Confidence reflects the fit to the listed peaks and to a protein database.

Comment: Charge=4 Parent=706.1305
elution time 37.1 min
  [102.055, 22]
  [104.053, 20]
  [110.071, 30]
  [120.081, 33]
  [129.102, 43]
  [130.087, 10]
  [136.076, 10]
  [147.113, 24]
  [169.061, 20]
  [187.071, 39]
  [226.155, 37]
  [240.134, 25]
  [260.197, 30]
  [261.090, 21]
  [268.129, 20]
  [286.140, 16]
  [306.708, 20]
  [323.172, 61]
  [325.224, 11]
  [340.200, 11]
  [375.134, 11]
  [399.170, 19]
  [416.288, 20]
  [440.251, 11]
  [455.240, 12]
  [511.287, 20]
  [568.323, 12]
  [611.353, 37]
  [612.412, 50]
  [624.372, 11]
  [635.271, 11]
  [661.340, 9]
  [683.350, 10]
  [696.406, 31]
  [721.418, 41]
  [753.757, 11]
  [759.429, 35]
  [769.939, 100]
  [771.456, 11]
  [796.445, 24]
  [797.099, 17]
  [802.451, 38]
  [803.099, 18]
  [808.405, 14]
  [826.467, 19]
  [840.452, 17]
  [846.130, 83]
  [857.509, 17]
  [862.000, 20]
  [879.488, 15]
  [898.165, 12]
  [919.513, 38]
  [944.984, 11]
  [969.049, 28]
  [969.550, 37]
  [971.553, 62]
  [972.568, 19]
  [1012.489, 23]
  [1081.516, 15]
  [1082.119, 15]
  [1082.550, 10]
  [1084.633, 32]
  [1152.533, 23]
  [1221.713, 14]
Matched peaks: a1 at 102.055 | M immonium at 104.053 | H immonium at 110.071 | F immonium at 120.081 | y1-H2O at 129.102 | y1-NH3 at 130.087 | y1 at 147.113 | b2-H2O at 169.061 | b2 at 187.071 | int PK at 226.155 | y2 at 260.197 | int ME at 261.090 | b3-H2O at 268.129 | b3 at 286.140 | y6 2+ at 306.708 | int PKV at 325.224 | int NPK at 340.200 | int MEN at 375.134 | b4-H2O at 399.170 | y4 at 416.288 | int PKVD at 440.251 | int FGLH at 455.240 | int PKVDA at 511.287 | y12 2+ at 611.353 | y6 at 612.412 | int PKVDAI at 624.372 | y14 2+ at 696.406 | y21 3+ at 721.418 | y22 3+ at 759.429 | y15 2+ at 769.939 | y23 3+ at 802.451 | y24 3+ at 846.130 | y9 at 857.509 | y17 2+ at 862.000 | y26 3+ at 898.165 | y18 2+ at 919.513 | y19 2+ at 969.049 | y19 2+ 13C at 969.550 | y10 at 971.553 | y11 at 1084.633 | b11-H2O at 1152.533
Possible identities:
  EGVMENPKVDAIFGLHINSGTPVGVIK, secure
Modified residues: none | Mass error: +3.0 ppm | Cleavages seen: 19 of 26 | Source protein: Amidohydrolase (Celly_2769, F0RB09) | Protein positions: 183-209 | Species: Cellulophaga lytica | Measured neutral mass: 2820.493 Da | Order not fixed by the main ion series: P7-K8, A11-I12, G14-L15, S19-T21, P22-V23, G24-V25

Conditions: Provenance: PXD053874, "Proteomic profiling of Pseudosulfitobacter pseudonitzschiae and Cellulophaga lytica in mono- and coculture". Species in the dataset: Cellulophaga lytica and Pseudosulfitobacter pseudonitzschiae. The proteins had been digested by trypsin. Peptides were fragmented with HCD and the spectra were recorded on Orbitrap Exploris 480.